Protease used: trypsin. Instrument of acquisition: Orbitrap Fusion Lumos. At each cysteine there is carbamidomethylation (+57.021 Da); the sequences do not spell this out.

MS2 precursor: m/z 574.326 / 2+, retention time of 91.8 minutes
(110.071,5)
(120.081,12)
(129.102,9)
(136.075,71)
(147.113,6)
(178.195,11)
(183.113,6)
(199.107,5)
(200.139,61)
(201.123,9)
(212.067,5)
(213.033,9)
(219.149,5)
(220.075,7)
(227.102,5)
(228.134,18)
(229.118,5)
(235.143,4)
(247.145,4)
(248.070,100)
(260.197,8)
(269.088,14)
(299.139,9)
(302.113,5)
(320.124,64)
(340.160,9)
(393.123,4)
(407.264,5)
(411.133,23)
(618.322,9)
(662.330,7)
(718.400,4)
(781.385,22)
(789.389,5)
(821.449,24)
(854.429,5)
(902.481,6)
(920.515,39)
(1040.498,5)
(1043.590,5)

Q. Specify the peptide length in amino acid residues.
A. Residues: 11.

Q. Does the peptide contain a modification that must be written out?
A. No.

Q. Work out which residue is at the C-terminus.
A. Lysine, symbol K.

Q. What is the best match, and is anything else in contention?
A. NIVSNAAAFLK
Est. probability: 0.99
Alternatives: nothing close

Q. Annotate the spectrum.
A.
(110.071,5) [none]
(120.081,12) [imm. F]
(129.102,9) [y1-H2O]
(136.075,71) [none]
(147.113,6) [y1]
(178.195,11) [none]
(183.113,6) [none]
(199.107,5) [none]
(200.139,61) [a2]
(201.123,9) [none]
(212.067,5) [none]
(213.033,9) [none]
(219.149,5) [none]
(220.075,7) [none]
(227.102,5) [none]
(228.134,18) [b2]
(229.118,5) [none]
(235.143,4) [none]
(247.145,4) [none]
(248.070,100) [none]
(260.197,8) [y2]
(269.088,14) [none]
(299.139,9) [none]
(302.113,5) [none]
(320.124,64) [none]
(340.160,9) [none]
(393.123,4) [none]
(407.264,5) [y3]
(411.133,23) [none]
(618.322,9) [none]
(662.330,7) [none]
(718.400,4) [none]
(781.385,22) [none]
(789.389,5) [none]
(821.449,24) [y8]
(854.429,5) [none]
(902.481,6) [none]
(920.515,39) [y9]
(1040.498,5) [none]
(1043.590,5) [none]

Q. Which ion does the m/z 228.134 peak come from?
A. That's b2 at m/z 228.134, in other words the first 2 residues (NI), charge 1+.

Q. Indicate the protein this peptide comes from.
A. Long-chain-fatty-acid--CoA ligase 5 (ACSL5, Q9ULC5), residues 277 to 287.

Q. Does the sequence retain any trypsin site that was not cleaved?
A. None.

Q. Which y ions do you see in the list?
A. y1, y2, y3, y8 and y9.